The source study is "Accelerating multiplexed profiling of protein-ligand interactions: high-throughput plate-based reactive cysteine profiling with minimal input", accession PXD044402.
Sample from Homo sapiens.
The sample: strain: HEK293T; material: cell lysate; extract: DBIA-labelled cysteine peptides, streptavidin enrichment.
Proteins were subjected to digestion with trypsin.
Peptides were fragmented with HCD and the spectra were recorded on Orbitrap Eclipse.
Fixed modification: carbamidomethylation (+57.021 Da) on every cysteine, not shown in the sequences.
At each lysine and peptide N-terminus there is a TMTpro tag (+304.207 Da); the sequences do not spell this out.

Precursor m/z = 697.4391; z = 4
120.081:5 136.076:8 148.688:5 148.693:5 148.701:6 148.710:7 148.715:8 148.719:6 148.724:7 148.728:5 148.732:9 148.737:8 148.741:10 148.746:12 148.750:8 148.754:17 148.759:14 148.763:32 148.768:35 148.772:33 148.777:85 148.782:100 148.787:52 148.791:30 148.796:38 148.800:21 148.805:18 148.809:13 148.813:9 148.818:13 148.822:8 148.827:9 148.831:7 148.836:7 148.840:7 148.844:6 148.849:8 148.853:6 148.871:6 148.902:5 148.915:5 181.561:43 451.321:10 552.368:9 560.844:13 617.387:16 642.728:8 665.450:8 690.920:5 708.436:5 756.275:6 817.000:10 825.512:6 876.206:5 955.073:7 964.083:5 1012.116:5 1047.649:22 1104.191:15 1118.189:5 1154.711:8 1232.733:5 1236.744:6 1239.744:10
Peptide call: RALAQYLLFLRLYPVLTK (confidence 90%)
Mods: only the fixed ones | Elemental formula: C122[13C]14H222N28[15N]4O29 | Theoretical neutral mass: 2785.7232 Da | Mass error: +1.5 ppm | Explained intensity: 13% | Organism: Homo sapiens | Observed mass: 2785.727 Da | Order not fixed by the main ion series: R1-L7, L10-R11, L12-Y13
Fragment assignments: 120.081 is imm F, 136.076 is imm Y, 451.321 is y1, 552.368 is y2, 560.844 is b7^2, 617.387 is b8^2, 642.728 is b13^3, 665.450 is y3, 690.920 is b9^2, 817.000 is b11-NH3^2, 825.512 is b11^2, 955.073 is b13-NH3^2, 1012.116 is b14^2, 1118.189 is b16^2, 1154.711 is y17-H2O^2